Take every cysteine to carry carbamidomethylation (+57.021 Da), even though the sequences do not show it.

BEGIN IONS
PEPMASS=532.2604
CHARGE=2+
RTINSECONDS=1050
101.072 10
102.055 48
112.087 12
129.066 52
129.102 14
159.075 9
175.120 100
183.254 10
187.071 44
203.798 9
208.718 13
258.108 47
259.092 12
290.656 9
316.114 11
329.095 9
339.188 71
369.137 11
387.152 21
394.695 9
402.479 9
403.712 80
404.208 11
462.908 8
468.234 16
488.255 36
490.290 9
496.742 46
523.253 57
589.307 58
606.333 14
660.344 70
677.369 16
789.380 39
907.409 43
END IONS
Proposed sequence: AGEEATSSRR
Match confidence: 0.99
Mods: none
Calculated mass: 1062.5054 Da
Precursor error: +0.8 ppm
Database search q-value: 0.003
Organism: Homo sapiens
Measured neutral mass: 1062.506 Da
Matched peaks:
  175.120 y1
  403.712 y7^2
  339.188 y6^2
  660.344 y6-NH3
  589.307 y5-NH3
  523.253 parent-H2O^2
  129.066 b2
  102.055 E immonium
  258.108 b3
  496.742 y9^2
  187.071 int GE
  789.380 y7-NH3
  488.255 y4-NH3
  387.152 b4
  677.369 y6
  468.234 y8^2
  606.333 y5
  112.087 R-NH3 immonium
  259.092 int EE
  369.137 b4-H2O
  316.114 int GEE
  101.072 a2
  159.075 int GE-CO

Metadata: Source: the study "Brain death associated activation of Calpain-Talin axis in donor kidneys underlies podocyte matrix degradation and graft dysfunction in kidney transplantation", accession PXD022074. The sample originates from Homo sapiens. Protease: trypsin. Acquisition instrument: Q Exactive HF.